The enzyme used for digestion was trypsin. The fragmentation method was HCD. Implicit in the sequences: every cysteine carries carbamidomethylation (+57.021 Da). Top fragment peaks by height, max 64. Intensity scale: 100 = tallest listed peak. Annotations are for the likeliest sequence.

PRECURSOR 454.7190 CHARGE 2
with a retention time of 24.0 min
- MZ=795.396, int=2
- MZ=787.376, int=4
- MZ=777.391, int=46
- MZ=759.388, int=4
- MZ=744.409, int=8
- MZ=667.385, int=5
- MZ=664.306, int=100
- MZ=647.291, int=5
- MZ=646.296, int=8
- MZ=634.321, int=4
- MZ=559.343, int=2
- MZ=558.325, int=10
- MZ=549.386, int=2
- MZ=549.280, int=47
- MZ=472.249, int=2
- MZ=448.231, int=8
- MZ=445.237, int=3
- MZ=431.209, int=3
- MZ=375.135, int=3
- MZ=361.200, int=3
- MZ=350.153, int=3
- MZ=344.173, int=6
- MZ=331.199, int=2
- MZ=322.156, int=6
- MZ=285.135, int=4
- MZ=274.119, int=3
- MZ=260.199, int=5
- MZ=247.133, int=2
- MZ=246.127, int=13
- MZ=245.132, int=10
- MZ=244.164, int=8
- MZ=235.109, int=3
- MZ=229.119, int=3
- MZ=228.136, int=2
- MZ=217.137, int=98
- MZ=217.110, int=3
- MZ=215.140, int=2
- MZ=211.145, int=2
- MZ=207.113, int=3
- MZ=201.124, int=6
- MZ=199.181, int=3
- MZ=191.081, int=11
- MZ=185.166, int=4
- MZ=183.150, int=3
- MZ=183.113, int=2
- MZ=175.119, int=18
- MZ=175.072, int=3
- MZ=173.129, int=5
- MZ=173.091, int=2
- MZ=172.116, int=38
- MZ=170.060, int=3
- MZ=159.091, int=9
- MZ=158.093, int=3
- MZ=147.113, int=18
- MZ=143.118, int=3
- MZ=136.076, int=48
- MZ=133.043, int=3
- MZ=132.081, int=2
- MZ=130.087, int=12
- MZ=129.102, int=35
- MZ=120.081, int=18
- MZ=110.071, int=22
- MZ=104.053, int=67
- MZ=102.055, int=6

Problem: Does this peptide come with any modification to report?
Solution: No, none.

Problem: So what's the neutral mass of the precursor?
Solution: It comes to 907.423 Da, via (m/z − 1.00728) × 2.

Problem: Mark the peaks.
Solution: Imm-M at 104.053; y1-NH3 at 158.093; Imm-W at 159.091; y1 at 175.119; int. LD-CO at 201.124; a2 at 217.137; int. LD at 229.119; b2 at 245.132; int. SW at 274.119; y2-NH3 at 344.173; y2 at 361.200; y3-NH3 at 431.209; y3 at 448.231; y4 at 549.280; y5-H2O at 646.296; y5 at 664.306; y6 at 777.391

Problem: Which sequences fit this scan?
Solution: MLDTSWR
Certainty: 99%